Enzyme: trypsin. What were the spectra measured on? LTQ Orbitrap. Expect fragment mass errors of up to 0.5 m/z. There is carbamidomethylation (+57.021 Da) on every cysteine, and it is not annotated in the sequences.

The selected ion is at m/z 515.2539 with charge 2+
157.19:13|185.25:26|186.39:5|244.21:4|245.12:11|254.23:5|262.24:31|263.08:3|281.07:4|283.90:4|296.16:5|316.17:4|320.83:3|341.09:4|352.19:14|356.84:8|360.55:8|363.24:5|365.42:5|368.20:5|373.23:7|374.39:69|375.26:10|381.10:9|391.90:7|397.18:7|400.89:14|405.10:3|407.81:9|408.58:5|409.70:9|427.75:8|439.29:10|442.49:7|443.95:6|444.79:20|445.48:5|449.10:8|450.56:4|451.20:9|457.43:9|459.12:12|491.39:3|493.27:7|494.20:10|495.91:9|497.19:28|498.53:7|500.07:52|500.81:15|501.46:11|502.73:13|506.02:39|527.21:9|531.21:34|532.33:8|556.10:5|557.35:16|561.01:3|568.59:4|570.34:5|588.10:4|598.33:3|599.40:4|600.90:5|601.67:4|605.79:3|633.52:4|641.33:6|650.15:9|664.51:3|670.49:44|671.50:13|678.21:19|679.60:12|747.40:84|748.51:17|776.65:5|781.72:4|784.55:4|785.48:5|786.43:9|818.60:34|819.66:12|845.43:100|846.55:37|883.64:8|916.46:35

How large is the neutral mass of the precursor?
1028.493 Da, which is the difference m/z − 1.00728 multiplied by 2.

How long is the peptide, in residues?
Residue count: 9.

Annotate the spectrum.
y7 (845.43), y7-H3PO4 (747.40), y7-H3PO4++ (374.39), b7-H3PO4 (670.49), precursor-H2O++ (506.02), y7 iso1 (846.55), y8 (916.46), y5 (531.21), y8-H3PO4 (818.60), y2 (262.24), b2 (185.25), y6 (678.21), y7-H3PO4 iso1 (748.51), b6-H3PO4 (557.35), b3 (352.19), b7-H3PO4 iso1 (671.50), a2 (157.19), y8-H3PO4 iso1 (819.66), y2-NH3 (245.12), y5 iso1 (532.33), b3-H3PO4 (254.23), b8-H3PO4 (785.48), y2-H2O (244.21), b5 (598.33)

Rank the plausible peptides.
{"IAS(ph)FVGIDK": 0.99}

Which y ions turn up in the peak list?
y2, y5, y6, y7 and y8.

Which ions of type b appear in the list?
b2, b3 and b5.

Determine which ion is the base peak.
Ion y7 is the peak at m/z 845.43: the last 7 residues (SFVGIDK), charge 1+.

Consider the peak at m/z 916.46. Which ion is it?
The peak at m/z 916.46 belongs to y8, i.e. the last 8 residues (ASFVGIDK), charge 1+.